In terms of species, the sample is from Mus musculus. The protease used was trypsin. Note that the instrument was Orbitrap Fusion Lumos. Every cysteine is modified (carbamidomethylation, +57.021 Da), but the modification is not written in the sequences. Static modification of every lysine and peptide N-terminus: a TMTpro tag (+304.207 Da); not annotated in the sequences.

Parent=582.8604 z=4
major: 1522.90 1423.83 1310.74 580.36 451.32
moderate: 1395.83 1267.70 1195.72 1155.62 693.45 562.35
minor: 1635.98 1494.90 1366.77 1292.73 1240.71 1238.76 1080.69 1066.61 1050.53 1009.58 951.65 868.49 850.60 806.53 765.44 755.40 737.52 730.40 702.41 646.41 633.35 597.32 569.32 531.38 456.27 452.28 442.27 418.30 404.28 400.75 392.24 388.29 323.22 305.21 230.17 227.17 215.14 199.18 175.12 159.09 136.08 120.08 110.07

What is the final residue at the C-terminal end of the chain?
K, lysine.

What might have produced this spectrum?
KLTEDDLVLLEK, 0.99

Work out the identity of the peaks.
int LL-CO: 199.18
int LT: 215.14
int LL: 227.17
whole tag: 305.21
y1: 451.32
y2-H2O: 562.35
y2: 580.36
y3: 693.45
b1: 737.52
y4: 806.53
b2: 850.60
b3: 951.65
b4: 1080.69
b5: 1195.72
b6-H2O: 1292.73
b6: 1310.74
a7: 1395.83
b7: 1423.83
a8: 1494.90
b8: 1522.90
b9: 1635.98

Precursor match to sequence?
The m/z should be 582.8606 in theory, so the error is -0.4 ppm.

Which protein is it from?
Phospholipase A-2-activating protein (Plaa, P27612), residues 567 to 578.

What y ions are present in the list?
y1, y2, y3 and y4.